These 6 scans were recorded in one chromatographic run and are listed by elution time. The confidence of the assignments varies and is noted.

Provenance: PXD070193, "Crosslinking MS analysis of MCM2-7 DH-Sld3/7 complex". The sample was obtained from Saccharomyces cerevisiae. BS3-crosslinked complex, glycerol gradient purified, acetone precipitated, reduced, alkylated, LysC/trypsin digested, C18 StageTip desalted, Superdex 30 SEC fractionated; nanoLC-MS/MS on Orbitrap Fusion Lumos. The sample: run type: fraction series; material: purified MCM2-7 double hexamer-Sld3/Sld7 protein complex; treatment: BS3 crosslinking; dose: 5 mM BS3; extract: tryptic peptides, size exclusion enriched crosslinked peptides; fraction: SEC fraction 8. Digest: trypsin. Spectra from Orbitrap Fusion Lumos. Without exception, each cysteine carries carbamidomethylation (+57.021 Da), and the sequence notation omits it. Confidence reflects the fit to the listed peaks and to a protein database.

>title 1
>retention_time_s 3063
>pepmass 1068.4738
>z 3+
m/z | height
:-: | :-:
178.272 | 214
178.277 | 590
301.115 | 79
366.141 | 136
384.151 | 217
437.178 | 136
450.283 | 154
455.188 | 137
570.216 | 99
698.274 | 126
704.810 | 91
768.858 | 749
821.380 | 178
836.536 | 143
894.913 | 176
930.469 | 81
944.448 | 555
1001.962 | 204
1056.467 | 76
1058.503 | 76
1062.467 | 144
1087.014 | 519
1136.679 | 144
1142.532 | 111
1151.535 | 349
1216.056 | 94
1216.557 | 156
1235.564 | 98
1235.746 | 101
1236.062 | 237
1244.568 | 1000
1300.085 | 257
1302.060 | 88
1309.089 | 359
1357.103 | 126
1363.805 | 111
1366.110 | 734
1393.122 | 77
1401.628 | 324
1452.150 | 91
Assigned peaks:
  450.283 y3 +FRK
  821.380 y12^2+
  894.913 y13^2+ +F
  944.448 y14^2+ +V
  1001.962 y15^2+ +D
  1058.503 y16^2+ +L
  1087.014 y17^2+ +G
  1151.535 y18^2+ +E
  1216.056 y19^2+ +E
  1244.568 y20^2+ +G
  1309.089 y21^2+ +E
  1366.110 y22^2+ +N
  1401.628 y23^2+ +A
  1452.150 y24^2+ +T
  301.115 b3 +EGN
  768.858 y11-H2O^2+
  1142.532 y18-H2O^2+
  1235.564 y20-H2O^2+
  1236.062 y20-NH3^2+
  1300.085 y21-H2O^2+
  1357.103 y22-H2O^2+
  1393.122 y23-NH3^2+
  384.151 b4-H2O
  455.188 b5-H2O
  570.216 b6-NH3
  698.274 b7-H2O
  1062.467 parent-H2O^3+
  1216.557 y19^2+ isotope
Possible identities:
* EGNTANEGEEGLDVFSW[Oxidation]TEEEEREFRK - 65%
Measured neutral mass: 3202.400 Da

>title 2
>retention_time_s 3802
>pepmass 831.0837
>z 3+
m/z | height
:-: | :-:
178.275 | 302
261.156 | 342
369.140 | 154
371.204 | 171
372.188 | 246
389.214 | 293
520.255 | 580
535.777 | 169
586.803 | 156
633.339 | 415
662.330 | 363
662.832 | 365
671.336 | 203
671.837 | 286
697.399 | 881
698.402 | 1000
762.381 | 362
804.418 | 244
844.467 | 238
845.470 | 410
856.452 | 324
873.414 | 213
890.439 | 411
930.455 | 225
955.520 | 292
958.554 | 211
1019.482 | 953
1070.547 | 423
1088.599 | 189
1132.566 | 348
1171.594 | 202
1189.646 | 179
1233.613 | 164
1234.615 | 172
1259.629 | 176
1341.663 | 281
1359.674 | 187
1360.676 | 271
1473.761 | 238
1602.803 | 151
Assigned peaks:
  261.156 y2 +NK
  389.214 y3 +Q
  520.255 y4 +M
  633.339 y5 +L
  762.381 y6 +E
  890.439 y7 +Q
  1019.482 y8 +E
  1132.566 y9 +I
  1233.613 y10 +T
  856.452 b7
  955.520 b8 +V
  1070.547 b9 +D
  535.777 b9^2+
  1171.594 b10 +T
  1359.674 b12 +ST
  371.204 y3-H2O
  372.188 y3-NH3
  873.414 y7-NH3
  1341.663 b12-H2O
  671.336 b12-H2O^2+
  671.837 b12-H2O^2+ isotope
  1234.615 y10 isotope
  1360.676 b12 isotope
Possible identities:
* VSDK[Acetyl]RLDVDTSTIEQELMQNK - 90%
Chemical formula: C103H175N29O40S; Explained intensity: 57%; Measured neutral mass: 2490.229 Da; Residues the ladder does not order: V1-D7, N20-K21

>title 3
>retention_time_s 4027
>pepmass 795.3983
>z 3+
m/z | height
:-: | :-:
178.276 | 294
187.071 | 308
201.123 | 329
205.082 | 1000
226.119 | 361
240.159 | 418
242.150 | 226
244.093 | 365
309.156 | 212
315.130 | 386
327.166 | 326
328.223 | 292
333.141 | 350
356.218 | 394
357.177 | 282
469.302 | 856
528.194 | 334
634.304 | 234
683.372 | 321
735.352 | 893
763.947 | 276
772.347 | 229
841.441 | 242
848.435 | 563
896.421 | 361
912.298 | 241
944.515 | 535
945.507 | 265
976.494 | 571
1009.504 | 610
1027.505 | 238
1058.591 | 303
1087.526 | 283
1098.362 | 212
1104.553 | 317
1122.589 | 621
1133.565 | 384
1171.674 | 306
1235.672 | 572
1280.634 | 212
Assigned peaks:
  634.304 y6
  735.352 y7 +T
  848.435 y8 +I
  976.494 y9 +Q
  1104.553 y10 +Q
  1133.565 b10
  1280.634 b11 +F
  201.123 y2-NH3
  1087.526 y10-NH3
Possible identities:
* KPILN[Deamidated]NFSM[Oxidation]AFQQITAETDAK - 45%
* KPILNN[Deamidated]FSM[Oxidation]AFQQITAETDAK - 35%
Too few site-determining ions to place the modification firmly.
Measured neutral mass: 2383.173 Da

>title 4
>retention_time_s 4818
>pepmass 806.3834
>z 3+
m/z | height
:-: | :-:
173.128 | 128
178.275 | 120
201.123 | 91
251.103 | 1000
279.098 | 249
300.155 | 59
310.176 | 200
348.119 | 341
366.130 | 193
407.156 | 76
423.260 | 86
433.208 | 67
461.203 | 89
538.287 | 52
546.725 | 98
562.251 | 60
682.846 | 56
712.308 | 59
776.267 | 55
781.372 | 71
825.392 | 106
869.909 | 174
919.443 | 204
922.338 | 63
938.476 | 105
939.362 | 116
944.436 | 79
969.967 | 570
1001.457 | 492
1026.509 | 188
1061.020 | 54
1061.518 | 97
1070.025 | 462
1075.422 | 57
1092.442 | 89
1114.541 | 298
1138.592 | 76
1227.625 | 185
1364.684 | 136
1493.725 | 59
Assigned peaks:
  310.176 y2 +YK
  423.260 y3 +I
  538.287 y4 +D
  781.372 y6 +NE
  944.436 y7 +Y
  1001.457 y8 +G
  1114.541 y9 +I
  1227.625 y10 +L
  1364.684 y11 +H
  682.846 y11^2+
  1493.725 y12 +E
  869.909 y14^2+ +NM
  919.443 y15^2+ +V
  969.967 y16^2+ +T
  1026.509 y17^2+ +L
  1070.025 y18^2+ +S
  279.098 b2 +N[Deamidated]Y
  366.130 b3 +S
  1061.020 y18-H2O^2+
  1061.518 y18-NH3^2+
  348.119 b3-H2O
  461.203 b4-H2O
  562.251 b5-H2O
  251.103 a2
  173.128 int. SL-CO
  201.123 int. SL
  407.156 int. YNE
Possible identities:
* N[Deamidated]YSLTVNMEHLIGYNEDIYK - 95%
Chemical formula: C108H161N25O36S; Explained intensity: 84%; Measured neutral mass: 2416.128 Da; Residues the ladder does not order: N1-Y2, N7-M8, N15-E16, Y19-K20

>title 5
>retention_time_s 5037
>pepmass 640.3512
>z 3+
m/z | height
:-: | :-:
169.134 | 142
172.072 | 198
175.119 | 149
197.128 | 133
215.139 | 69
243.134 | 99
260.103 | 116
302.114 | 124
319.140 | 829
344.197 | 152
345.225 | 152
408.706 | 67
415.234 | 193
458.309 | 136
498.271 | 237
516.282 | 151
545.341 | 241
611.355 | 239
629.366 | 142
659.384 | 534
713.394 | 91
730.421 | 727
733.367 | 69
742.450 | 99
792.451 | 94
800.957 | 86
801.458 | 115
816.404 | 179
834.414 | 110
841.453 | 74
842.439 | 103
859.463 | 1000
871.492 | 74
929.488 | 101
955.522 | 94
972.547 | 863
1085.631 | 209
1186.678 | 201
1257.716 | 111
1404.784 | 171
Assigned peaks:
  175.119 y1 +R
  345.225 y2 +K[Acetyl]
  458.309 y3 +I
  545.341 y4 +S
  659.384 y5 +N
  730.421 y6 +A
  859.463 y7 +E
  972.547 y8 +I
  1085.631 y9 +I
  1186.678 y10 +T
  1257.716 y11 +A
  629.366 y11^2+
  1404.784 y12 +F
  800.957 y14^2+ +PV
  172.072 b2 +NG
  319.140 b3 +F
  733.367 b7
  834.414 b8 +T
  713.394 y6-NH3
  841.453 y7-H2O
  842.439 y7-NH3
  955.522 y8-NH3
  792.451 y14-NH3^2+
  302.114 b3-NH3
  816.404 b8-H2O
  929.488 b9-H2O
  169.134 int. PV-CO
  197.128 int. PV
  215.139 int. TI
  243.134 int. IE
  344.197 int. FPV
  415.234 int. PVFA
  516.282 int. PVFAT
  801.458 y14^2+ isotope
Possible identities:
* NGFPVFATIIEANSIK[Acetyl]R - 90%
Chemical formula: C88H139N23O25; Explained intensity: 90%; Measured neutral mass: 1918.032 Da; Residues the ladder does not order: N1-G2, P4-V5

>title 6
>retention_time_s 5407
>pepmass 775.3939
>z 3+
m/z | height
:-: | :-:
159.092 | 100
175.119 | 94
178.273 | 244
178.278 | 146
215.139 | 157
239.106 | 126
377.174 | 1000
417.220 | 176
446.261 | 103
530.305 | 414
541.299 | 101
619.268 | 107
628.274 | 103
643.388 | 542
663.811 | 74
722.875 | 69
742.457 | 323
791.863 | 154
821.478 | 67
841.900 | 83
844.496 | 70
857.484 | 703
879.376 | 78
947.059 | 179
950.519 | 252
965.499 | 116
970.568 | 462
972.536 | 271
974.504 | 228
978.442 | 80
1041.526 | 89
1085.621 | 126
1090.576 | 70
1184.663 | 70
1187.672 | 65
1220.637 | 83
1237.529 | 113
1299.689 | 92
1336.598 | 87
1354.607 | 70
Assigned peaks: no assignments
Possible identities: no peptide assigned
Measured neutral mass: 2323.160 Da